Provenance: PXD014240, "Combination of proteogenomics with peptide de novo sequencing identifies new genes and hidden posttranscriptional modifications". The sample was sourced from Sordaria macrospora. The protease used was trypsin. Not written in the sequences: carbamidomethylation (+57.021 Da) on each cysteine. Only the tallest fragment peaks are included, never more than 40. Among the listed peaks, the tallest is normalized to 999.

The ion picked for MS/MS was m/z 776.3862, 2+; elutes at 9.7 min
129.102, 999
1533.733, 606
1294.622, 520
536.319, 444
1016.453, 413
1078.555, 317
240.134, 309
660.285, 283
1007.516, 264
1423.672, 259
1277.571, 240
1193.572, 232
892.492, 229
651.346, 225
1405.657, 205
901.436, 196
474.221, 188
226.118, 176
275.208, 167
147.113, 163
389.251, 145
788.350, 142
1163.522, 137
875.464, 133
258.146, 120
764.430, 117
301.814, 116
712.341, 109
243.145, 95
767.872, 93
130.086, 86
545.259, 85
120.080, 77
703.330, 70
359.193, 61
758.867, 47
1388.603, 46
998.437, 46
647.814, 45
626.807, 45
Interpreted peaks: [(147.113, "y1"), (275.208, "y2"), (389.251, "y3"), (536.319, "y4"), (651.346, "y5"), (764.430, "y6"), (892.492, "y7"), (1007.516, "y8"), (1078.555, "y9"), (1193.572, "y10"), (1294.622, "y11"), (647.814, "y11²⁺"), (1423.672, "y12"), (712.341, "y12²⁺"), (258.146, "b2"), (359.193, "b3"), (474.221, "b4"), (545.259, "b5"), (660.285, "b6"), (788.350, "b7"), (901.436, "b8"), (1016.453, "b9"), (1163.522, "b10"), (1277.571, "b11"), (1405.657, "b12"), (703.330, "b12²⁺"), (129.102, "y1-H2O"), (130.086, "y1-NH3"), (875.464, "y7-NH3"), (240.134, "b2-H2O"), (998.437, "b9-H2O"), (767.872, "precursor-NH3²⁺"), (243.145, "NK internal"), (120.080, "Imm-F")]
Putative peptide: KETDADQIDFNKK [very strong]
PTMs: none
Error: +0.1 ppm
Explained intensity: 87%
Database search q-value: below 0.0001
Protein's organism: Sordaria macrospora